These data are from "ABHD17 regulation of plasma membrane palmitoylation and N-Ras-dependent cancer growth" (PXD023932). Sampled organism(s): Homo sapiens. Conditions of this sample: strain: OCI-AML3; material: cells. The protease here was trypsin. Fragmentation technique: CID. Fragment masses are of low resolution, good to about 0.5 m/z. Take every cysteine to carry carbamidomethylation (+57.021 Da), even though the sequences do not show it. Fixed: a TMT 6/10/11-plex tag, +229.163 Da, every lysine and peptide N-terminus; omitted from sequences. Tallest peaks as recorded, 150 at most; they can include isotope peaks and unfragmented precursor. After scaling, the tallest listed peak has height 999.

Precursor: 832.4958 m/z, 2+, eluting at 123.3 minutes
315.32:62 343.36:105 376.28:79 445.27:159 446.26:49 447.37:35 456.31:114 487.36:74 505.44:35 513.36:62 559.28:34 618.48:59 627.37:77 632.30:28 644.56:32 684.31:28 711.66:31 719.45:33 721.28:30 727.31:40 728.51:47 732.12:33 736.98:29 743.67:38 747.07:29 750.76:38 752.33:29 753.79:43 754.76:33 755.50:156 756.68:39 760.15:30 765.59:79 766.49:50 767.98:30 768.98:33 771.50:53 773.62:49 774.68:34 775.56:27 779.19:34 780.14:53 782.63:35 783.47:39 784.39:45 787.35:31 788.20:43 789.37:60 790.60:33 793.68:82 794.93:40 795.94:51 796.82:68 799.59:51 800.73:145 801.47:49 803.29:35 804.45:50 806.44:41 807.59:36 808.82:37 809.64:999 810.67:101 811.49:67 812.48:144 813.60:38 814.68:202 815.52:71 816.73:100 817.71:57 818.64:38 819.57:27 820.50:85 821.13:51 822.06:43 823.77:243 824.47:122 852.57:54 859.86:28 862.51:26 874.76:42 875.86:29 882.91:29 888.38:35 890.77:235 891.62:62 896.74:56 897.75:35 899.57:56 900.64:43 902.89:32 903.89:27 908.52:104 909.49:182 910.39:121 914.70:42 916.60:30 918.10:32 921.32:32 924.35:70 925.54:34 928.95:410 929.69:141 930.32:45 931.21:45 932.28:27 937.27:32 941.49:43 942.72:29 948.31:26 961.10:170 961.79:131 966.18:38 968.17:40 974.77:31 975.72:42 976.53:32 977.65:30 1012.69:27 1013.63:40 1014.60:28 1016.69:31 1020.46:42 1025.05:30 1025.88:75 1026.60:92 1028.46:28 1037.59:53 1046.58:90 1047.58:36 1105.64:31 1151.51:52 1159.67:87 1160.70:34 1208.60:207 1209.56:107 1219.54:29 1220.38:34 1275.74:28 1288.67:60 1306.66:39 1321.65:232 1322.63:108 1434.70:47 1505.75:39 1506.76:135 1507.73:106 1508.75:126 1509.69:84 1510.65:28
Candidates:
1. ILGNQGSFLT[Formyl]K | fairly confident, 90%
Formula: C70[13C]8H128N16[15N]2O21
Theoretical neutral mass: 1662.9711 Da
Share of listed intensity explained: 26%
Cleavages seen: 10 of 10
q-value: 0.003
Protein: T-cell surface glycoprotein CD4 (CD4, P01730)
Neutral mass: 1662.977 Da
Stretches of unproven order: none
Assignments: 315.32 a1, 343.36 b1, 376.28 y1, 456.31 b2, 513.36 b3, 627.37 b4, 755.50 b5, 756.68 b5 13C, 812.48 b6, 813.60 b6 13C, 823.77 parent-H2O(2+), 824.47 parent-NH3(2+), 852.57 y5, 899.57 b7, 909.49 y6, 910.39 y6 13C, 1037.59 y7, 1046.58 b8, 1047.58 b8 13C, 1151.51 y8, 1159.67 b9, 1160.70 b9 13C, 1208.60 y9, 1209.56 y9 13C, 1288.67 b10, 1321.65 y10, 1322.63 y10 13C